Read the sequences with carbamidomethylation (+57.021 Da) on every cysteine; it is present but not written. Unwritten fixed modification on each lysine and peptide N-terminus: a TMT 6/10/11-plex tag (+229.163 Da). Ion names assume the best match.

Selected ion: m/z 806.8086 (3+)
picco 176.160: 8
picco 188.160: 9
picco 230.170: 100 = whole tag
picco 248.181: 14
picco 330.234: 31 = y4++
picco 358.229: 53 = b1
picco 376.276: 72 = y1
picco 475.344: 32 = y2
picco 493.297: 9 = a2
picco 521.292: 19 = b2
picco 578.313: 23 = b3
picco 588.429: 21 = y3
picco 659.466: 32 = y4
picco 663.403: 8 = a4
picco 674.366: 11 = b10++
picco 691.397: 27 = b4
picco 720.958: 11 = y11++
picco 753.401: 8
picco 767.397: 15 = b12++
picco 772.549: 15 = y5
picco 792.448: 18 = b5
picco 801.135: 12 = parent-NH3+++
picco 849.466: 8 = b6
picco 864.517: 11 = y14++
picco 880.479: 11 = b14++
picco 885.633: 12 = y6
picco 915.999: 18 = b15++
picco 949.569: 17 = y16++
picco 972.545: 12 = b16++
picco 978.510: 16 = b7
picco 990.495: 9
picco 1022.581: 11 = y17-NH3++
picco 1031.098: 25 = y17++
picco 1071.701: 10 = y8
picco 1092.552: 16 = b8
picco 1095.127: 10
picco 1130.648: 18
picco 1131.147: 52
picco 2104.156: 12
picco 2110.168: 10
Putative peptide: QYGITGENVRGELLALVK
Confidence: very high, 99%
Alternative assignments: none
Mods: only the fixed ones; Elemental formula: C103[13C]8H186N26[15N]2O31; Theoretical neutral mass: 2417.4048 Da; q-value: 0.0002; Source protein: CDK5 regulatory subunit-associated protein 3 (CDK5RAP3, Q96JB5); Position in protein: 167-184; Measured neutral mass: 2417.404 Da; Stretches of unproven order: V9-R10, G11-E12

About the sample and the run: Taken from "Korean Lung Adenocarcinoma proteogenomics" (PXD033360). Sample origin: Homo sapiens. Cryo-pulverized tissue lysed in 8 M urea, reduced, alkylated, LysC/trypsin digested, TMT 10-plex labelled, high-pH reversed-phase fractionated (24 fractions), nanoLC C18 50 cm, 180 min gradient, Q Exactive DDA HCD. Proteins were cut into peptides with trypsin. The peptide ions were fragmented by HCD; the mass spectrometer was Q Exactive.